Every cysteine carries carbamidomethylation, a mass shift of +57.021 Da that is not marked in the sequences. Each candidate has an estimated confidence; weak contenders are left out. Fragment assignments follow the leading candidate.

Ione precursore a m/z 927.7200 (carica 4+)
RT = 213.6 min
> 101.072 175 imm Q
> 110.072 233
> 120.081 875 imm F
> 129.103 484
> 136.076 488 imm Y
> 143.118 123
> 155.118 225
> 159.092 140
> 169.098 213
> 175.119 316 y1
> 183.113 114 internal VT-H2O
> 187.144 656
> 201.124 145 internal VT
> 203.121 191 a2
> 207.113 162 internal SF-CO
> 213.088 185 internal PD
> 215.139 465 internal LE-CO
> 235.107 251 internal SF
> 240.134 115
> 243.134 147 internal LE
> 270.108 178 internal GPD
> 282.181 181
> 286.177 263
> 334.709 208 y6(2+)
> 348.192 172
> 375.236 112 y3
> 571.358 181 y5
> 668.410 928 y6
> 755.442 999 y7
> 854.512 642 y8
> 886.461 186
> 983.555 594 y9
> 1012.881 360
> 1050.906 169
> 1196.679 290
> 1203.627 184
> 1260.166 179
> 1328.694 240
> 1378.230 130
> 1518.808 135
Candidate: VMGPDFGYVTRGPQTGGISGLDSFGNLEVSPPVTVR selected as M+1
Assignment confidence: 60%
Next best: none in contention

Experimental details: Species: Homo sapiens. Sample conditions: material: peripheral blood mononuclear cells; treatment: inflammatory stimulation; extract: nuclear proteins; method: Q Exactive LC-MS/MS. Proteins were proteolysed with trypsin. The experiment used HCD for fragmentation.